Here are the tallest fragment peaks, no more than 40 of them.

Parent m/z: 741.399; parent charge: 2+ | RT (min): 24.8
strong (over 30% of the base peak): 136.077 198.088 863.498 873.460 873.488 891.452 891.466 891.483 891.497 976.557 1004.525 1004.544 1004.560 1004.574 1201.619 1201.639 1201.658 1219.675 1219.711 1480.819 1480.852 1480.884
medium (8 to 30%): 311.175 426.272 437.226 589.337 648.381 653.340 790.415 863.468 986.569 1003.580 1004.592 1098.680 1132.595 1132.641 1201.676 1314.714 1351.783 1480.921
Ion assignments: [(136.077, "imm. Y"), (426.272, "b(4)"), (437.226, "b(8)-H2O 2+"), (589.337, "b(5)"), (790.415, "b(7)"), (863.468, "a(8)"), (873.460, "b(8)-H2O"), (891.466, "b(8)"), (976.557, "a(9)"), (986.569, "b(9)-H2O"), (1004.560, "b(9)"), (1132.595, "b(10)"), (1201.639, "b(11)-H2O"), (1219.675, "b(11)"), (1314.714, "b(12)-H2O")]
Candidate sequences:
  RAVVYSNTIQSIM (very strong)
Formula: C64H108N18O20S | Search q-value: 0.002 | Source protein: Guanine nucleotide-binding protein G(i) subunit alpha-2 (GNAI2, P04899) | Location: 70-82

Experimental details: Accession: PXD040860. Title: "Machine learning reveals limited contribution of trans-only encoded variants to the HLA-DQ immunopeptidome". Taxon: Homo sapiens. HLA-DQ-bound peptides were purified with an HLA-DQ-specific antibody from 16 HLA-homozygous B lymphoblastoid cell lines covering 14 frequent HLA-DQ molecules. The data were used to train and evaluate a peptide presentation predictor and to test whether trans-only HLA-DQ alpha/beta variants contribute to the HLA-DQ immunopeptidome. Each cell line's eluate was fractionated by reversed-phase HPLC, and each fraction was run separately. Recorded for this sample: run type: fraction series; strain: IHW09063; material: HLA-homozygous B lymphoblastoid cells; medium: RPMI with 15% fetal bovine serum and sodium pyruvate; extract: HLA-DQ-bound peptides (SPVL3 antibody affinity eluate); fraction: RP-HPLC fraction 22. Keep in mind that nobody digested this sample with a protease before measuring it. Data were collected on TripleTOF 5600.